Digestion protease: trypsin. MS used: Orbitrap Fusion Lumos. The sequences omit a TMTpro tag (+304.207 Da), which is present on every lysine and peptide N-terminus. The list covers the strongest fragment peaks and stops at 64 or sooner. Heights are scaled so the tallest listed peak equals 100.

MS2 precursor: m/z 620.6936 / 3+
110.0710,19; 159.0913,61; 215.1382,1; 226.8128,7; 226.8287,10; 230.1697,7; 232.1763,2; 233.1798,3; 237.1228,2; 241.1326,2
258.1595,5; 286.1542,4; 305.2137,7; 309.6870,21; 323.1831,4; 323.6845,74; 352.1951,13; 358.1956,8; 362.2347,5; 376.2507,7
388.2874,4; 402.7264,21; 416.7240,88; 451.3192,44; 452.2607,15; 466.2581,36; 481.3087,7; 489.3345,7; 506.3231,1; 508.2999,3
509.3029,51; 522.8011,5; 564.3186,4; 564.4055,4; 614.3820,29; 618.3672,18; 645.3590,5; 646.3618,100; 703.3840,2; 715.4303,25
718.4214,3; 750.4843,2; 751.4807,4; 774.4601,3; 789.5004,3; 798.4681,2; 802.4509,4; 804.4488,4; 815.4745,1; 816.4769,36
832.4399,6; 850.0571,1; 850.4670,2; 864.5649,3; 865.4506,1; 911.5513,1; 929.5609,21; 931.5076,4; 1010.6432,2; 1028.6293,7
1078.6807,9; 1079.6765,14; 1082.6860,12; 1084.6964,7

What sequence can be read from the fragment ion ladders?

Precursor m/z 620.6936, charge 3+, neutral mass 1859.059 Da.

Start at 19.018 (water plus a proton) and follow the y series from the C-terminus:
y1 451.3192: +432.3014 = K(+304.21)
y2 614.3820: +163.0628 = Y
y3 715.4303: +101.0483 = T
y4 816.4769: +101.0466 = T
y5 929.5609: +113.0840 = L/I
y6 1028.6293: +99.0684 = V
MH+ exceeds the last y ion by 831.44, corresponding to a gap, not read here

b-ion ladder, read starting at the N-terminus, from a single proton (1.007):
b1 362.2347: +361.2274 = G with the terminal +304.21
b2 509.3029: +147.0682 = F
b3 646.3618: +137.0589 = H
b4 832.4399: +186.0781 = W
b5 931.5076: +99.0677 = V

Match = GFHWVITTYK, mass (calc.) = 1859.059 Da. The ladders do not distinguish L from I.

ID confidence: 99%
Interpreted peaks: 110.0710 (imm. H), 159.0913 (imm. W), 215.1382 (IT internal), 258.1595 (WV-CO internal), 286.1542 (WV internal), 305.2137 (intact tag), 323.6845 (b3^2), 362.2347 (b1), 416.7240 (b4^2), 451.3192 (y1), 466.2581 (b5^2), 481.3087 (a2), 509.3029 (b2), 522.8011 (b6^2), 564.3186 (b7-H2O^2), 614.3820 (y2), 618.3672 (a3), 646.3618 (b3), 715.4303 (y3), 798.4681 (y4-H2O), 804.4488 (a4), 816.4769 (y4), 832.4399 (b4), 911.5513 (y5-H2O), 929.5609 (y5), 931.5076 (b5), 1028.6293 (y6)